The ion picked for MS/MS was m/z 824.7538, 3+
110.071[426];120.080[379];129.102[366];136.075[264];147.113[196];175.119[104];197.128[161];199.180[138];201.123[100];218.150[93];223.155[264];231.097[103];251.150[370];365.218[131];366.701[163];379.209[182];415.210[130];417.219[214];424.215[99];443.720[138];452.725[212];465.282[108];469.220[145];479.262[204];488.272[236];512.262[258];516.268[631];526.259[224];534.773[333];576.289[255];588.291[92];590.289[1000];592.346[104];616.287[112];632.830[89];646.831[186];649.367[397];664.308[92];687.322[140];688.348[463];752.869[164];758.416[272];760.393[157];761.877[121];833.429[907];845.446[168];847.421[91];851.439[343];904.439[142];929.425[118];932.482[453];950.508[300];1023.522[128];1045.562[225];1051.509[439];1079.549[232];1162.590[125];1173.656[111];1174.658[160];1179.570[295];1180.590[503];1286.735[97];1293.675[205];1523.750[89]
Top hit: HLGAHPFSGFQLTEVW[Oxidation]GLNFAK (confidence 0.45); alternatively HLGAHPFSGFQITEVW[Oxidation]GLNFAK (confidence 0.45)
Matched peaks under the best match:
110.071	imm H
120.080	imm F
129.102	y1-H2O
147.113	y1
201.123	y2-NH3
218.150	y2
223.155	a2
231.097	TE internal
251.150	b2
365.218	y3
379.209	b4
415.210	b8-H2O 2+
424.215	b8 2+
443.720	b9-H2O 2+
452.725	b9 2+
469.220	HPFS internal
479.262	y4
488.272	a5
516.268	b5
526.259	b10 2+
590.289	b11 2+
592.346	y5
646.831	b12 2+
649.367	y6
664.308	PFSGFQ internal
688.348	b13-H2O 2+
752.869	b14-H2O 2+
760.393	b7
761.877	b14 2+
847.421	b8
851.439	y7
904.439	b9
950.508	y8
1023.522	a10
1051.509	b10
1079.549	y9
1162.590	y10-H2O
1179.570	b11
1180.590	y10
1293.675	y11

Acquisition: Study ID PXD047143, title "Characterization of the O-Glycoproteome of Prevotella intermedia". Organism(s): Prevotella intermedia ATCC 25611 = DSM 20706. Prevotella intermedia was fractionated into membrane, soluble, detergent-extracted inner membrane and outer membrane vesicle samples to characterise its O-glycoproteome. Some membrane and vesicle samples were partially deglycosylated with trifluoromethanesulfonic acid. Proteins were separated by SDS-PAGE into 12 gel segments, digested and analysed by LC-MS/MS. The sample: strain: ATCC 25611. Proteolysis was carried out with trypsin. Mass spectrometer: Orbitrap Fusion Lumos.